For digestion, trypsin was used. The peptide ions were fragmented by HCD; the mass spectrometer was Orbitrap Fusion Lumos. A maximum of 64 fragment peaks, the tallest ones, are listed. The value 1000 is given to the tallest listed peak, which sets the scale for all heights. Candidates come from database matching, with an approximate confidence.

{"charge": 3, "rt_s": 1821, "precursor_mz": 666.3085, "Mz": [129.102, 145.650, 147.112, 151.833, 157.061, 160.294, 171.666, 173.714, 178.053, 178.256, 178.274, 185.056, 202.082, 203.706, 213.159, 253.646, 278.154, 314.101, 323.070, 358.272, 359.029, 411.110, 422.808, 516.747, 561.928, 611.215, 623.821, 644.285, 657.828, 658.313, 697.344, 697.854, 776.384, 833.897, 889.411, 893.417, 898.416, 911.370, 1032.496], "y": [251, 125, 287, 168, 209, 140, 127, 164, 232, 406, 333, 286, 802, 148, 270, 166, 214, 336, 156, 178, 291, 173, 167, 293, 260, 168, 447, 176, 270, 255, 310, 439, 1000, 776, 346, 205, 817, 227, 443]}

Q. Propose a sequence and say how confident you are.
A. SNEDGTFTIC(+57.02)HKTEVMK (prob. 99%)

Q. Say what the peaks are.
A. 147.11 y1; 278.15 y2; 1032.50 y8; 516.75 y8²⁺; 623.82 y10²⁺; 697.34 y11²⁺; 776.38 y13²⁺; 833.90 y14²⁺; 898.42 y15²⁺; 202.08 b2; 129.10 y1-H2O; 889.41 y15-H2O²⁺; 185.06 b2-NH3; 314.10 b3-NH3

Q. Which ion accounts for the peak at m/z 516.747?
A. mz=516.747; ion=y8²⁺; description=the last 8 residues (CHKTEVMK), charge 2+

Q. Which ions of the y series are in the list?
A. y1, y2, y8, y10, y11, y13, y14 and y15.

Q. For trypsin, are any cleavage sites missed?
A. Yes; the enzyme missed 1, after K12.

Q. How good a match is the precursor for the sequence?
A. The expected m/z is 666.3083, making the error +0.3 ppm.